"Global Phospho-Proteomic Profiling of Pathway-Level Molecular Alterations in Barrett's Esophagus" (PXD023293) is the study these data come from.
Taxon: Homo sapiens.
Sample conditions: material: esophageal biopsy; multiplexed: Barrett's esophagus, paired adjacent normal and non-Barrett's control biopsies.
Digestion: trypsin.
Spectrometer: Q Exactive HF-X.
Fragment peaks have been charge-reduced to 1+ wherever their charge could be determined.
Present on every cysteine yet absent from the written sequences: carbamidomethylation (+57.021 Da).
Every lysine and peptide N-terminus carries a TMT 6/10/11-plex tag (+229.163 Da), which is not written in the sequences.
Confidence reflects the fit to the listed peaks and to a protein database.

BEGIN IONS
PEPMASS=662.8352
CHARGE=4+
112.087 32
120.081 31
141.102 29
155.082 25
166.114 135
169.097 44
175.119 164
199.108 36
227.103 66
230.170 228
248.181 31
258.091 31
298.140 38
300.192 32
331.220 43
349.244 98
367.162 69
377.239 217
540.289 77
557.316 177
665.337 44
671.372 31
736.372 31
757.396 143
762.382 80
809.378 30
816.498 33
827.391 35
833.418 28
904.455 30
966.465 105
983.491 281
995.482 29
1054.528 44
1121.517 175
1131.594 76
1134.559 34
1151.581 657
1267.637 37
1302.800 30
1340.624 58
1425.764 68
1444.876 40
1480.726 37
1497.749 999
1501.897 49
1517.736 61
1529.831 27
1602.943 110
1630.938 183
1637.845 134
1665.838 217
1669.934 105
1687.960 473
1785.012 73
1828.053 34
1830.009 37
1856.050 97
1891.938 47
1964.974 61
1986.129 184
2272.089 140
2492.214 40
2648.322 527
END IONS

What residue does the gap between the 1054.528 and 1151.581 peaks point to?
Between the peaks lies a gap of 97.053, matching proline (P), for which the residue mass is 97.053.

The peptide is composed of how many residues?
Residue count: 22.

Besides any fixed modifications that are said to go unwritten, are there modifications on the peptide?
Modifications to report: none.

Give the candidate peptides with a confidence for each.
FPCQAAARPGPDPAPEAEPERR 99%

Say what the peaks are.
| m/z | ion |
|---|---|
| 175.119 | y1 |
| 331.220 | y2 |
| 166.114 | y2^2 |
| 557.316 | y4 |
| 757.396 | y6 |
| 983.491 | y8 |
| 1054.528 | y9 |
| 1151.581 | y10 |
| 1517.736 | y14 |
| 2272.089 | y21 |
| 377.239 | b1 |
| 762.382 | b4 |
| 833.418 | b5 |
| 904.455 | b6 |
| 1131.594 | b8 |
| 1497.749 | b12 |
| 1665.838 | b14 |
| 1891.938 | b16 |
| 540.289 | y4-17 |
| 966.465 | y8-17 |
| 1134.559 | y10-17 |
| 1480.726 | b12-17 |
| 349.244 | a1 |
| 1637.845 | a14 |
| 2648.322 | p |
| 141.102 | PA-28 internal |
| 155.082 | PG internal |
| 169.097 | PA internal |
| 199.108 | PE-28 internal |
| 227.103 | PE internal |
| 258.091 | PC internal |
| 298.140 | APE internal |
| 367.162 | PGPD internal |
| 112.087 | imm. R-17 |
| 120.081 | imm. F |
| 230.170 | intact tag |

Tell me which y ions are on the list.
y1, y2, y4, y6, y8, y9, y10, y14 and y21.

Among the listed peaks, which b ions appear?
b1, b4, b5, b6, b8, b12, b14 and b16.